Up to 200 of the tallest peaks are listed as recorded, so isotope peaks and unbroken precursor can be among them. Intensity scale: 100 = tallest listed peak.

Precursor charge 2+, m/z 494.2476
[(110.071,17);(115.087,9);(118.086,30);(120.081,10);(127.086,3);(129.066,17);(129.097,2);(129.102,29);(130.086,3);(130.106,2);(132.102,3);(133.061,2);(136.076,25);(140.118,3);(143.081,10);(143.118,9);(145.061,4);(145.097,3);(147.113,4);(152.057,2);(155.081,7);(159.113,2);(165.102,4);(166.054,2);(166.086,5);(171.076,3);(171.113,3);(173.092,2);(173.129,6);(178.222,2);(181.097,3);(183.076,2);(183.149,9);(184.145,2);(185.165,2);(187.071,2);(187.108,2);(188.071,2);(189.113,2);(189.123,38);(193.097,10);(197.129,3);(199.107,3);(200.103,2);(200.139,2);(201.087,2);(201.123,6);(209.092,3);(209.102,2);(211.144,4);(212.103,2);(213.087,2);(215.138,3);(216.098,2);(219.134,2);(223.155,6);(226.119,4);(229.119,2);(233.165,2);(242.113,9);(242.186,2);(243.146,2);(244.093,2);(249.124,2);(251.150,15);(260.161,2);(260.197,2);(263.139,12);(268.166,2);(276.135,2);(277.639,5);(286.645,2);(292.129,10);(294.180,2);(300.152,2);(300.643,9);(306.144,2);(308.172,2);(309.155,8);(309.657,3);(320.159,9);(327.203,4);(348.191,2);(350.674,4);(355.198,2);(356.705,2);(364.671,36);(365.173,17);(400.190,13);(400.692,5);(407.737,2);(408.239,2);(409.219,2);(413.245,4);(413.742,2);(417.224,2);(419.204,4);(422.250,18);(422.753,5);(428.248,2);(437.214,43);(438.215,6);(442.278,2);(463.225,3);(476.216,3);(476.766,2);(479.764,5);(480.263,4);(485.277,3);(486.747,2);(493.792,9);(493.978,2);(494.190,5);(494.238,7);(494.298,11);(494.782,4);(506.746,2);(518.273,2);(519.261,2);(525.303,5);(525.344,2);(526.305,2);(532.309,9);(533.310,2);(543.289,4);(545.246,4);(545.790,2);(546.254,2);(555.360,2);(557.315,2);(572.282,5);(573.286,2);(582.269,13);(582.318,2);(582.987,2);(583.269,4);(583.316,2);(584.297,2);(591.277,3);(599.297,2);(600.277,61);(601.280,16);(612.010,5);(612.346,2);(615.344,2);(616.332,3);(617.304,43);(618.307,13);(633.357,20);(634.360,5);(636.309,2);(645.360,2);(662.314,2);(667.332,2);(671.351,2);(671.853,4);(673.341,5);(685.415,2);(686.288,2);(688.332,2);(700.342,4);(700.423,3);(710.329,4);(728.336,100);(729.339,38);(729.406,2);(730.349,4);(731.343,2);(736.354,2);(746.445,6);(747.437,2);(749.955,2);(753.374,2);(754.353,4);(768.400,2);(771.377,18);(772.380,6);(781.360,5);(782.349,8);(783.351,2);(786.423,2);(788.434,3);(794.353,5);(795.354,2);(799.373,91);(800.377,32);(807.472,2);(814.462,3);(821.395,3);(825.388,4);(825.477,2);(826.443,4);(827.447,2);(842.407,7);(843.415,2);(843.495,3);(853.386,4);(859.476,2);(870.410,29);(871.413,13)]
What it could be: {"HLGEYQAAV": 0.99}
Modified residues: none; Precursor error: -1.5 ppm; Share of listed intensity explained: 55%; Residues the ladder does not order: H1-L2
What each peak is: 118.086 y1+ | 189.123 y2+ | 260.161 y3+ | 251.150 b2+ | 308.172 b3+ | 437.214 b4+ | 600.277 b5+ | 300.643 b5++ | 728.336 b6+ | 364.671 b6++ | 799.373 b7+ | 400.190 b7++ | 870.410 b8+ | 171.113 y2-H2O+ | 662.314 y6-H2O+ | 419.204 b4-H2O+ | 582.269 b5-H2O+ | 710.329 b6-H2O+ | 781.360 b7-H2O+ | 782.349 b7-NH3+ | 853.386 b8-NH3+ | 223.155 a2+ | 409.219 a4+ | 572.282 a5+ | 700.342 a6+ | 771.377 a7+ | 115.087 int AA-CO | 143.081 int AA | 187.071 int GE | 200.103 int QA | 292.129 int YQ | 110.071 immonium H | 136.076 immonium Y | 365.173 b6++ iso1 | 400.692 b7++ iso1 | 438.215 b4+ iso1 | 573.286 a5+ iso1 | 583.269 b5-H2O+ iso1 | 601.280 b5+ iso1 | 729.339 b6+ iso1 | 730.349 b6+ iso2 | 772.380 a7+ iso1 | 783.351 b7-NH3+ iso1 | 800.377 b7+ iso1 | 871.413 b8+ iso1

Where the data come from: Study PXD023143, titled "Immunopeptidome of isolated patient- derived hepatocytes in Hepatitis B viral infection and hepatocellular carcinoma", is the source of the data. The biological source of the sample is Homo sapiens. The peptides went into the measurement without being digested by a protease. Measured on Orbitrap Fusion Lumos (HCD).